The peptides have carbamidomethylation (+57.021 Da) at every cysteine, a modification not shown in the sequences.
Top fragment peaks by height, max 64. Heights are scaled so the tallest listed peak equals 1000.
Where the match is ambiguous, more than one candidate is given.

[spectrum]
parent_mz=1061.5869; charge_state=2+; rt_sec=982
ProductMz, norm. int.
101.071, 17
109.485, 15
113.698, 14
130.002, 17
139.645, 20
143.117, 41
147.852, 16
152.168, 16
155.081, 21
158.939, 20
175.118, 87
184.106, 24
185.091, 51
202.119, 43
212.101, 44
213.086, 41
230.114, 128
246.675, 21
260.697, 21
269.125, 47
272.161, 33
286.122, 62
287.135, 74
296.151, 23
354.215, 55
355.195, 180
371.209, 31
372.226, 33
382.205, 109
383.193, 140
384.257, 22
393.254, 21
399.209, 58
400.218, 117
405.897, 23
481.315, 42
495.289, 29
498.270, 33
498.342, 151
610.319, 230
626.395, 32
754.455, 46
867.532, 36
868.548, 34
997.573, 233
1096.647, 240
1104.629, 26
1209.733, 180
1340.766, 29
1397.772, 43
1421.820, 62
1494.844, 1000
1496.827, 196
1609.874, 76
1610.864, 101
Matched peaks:
175.118 → y1 +R
498.342 → y4 +PLI
626.395 → y5 +Q
754.455 → y6 +Q
867.532 → y7 +I
1340.766 → y11
1397.772 → y12 +G
1494.844 → y13 +P
1609.874 → y14 +D
997.573 → y18(2+)
230.114 → b2 +QT
287.135 → b3 +G
400.218 → b4 +L
384.257 → y3-NH3
481.315 → y4-NH3
212.101 → b2-H2O
213.086 → b2-NH3
269.125 → b3-H2O
382.205 → b4-H2O
383.193 → b4-NH3
495.289 → b5-H2O
610.319 → b6-H2O
101.071 → a1
202.119 → a2
372.226 → a4
155.081 → internal PG
272.161 → internal TGL
1610.864 → y14 13C
Rank 1: QTGLLDPGM(ox)LVNIQQPLIR (confidence 99%)
PTMs: oxidation on M9; Chemical formula: C93H160N26O28S; Intensity explained: 67%; Bonds covered: 13 of 18; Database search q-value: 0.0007

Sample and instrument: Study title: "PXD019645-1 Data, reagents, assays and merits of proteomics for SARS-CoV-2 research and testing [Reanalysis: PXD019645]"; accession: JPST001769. The data also served to build spectral libraries for DIA and PRM assays of SARS-CoV-2 proteins. The peptides result from digestion with trypsin. MS/MS acquired on Orbitrap Fusion Lumos.